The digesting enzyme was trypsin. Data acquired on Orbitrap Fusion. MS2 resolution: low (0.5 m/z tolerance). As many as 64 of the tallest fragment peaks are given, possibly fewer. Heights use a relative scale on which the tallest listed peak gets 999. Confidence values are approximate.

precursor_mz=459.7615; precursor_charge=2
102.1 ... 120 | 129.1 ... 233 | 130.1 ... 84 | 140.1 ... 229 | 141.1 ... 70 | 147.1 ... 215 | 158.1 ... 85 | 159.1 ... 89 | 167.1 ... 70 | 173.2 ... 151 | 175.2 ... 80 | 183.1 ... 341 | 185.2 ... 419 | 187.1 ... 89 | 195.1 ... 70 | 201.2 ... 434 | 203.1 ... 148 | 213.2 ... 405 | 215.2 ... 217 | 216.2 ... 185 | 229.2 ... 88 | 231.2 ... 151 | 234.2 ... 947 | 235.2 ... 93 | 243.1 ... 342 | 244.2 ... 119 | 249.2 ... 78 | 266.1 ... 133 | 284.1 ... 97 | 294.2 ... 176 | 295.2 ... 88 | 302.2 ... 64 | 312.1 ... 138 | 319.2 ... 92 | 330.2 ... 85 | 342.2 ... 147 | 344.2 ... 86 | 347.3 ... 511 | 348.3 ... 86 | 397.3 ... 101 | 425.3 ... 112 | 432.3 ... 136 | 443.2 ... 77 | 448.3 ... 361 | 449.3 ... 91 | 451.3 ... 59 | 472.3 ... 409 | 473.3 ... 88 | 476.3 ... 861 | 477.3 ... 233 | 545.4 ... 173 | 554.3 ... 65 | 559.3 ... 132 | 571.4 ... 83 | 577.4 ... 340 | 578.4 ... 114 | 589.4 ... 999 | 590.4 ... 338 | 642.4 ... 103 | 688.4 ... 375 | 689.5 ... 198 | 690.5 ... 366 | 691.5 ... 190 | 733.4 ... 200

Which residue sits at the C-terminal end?
K, that is, lysine.

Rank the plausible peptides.
ETVIEISK - very high

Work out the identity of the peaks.
147.1 y1, 234.2 y2, 347.3 y3, 476.3 y4, 589.4 y5, 688.4 y6, 231.2 b2, 330.2 b3, 443.2 b4, 129.1 y1-H2O, 571.4 y5-H2O, 213.2 b2-H2O, 312.1 b3-H2O, 425.3 b4-H2O, 554.3 b5-H2O, 102.1 a1, 203.1 a2, 302.2 a3, 477.3 y4+i, 590.4 y5+i, 689.5 y6+i

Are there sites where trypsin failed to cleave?
There are none.

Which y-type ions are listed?
y1, y2, y3, y4, y5 and y6.

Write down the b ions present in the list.
b2, b3 and b4.

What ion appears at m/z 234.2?
It is y2 at m/z 234.2: the last 2 residues (SK), charge 1+.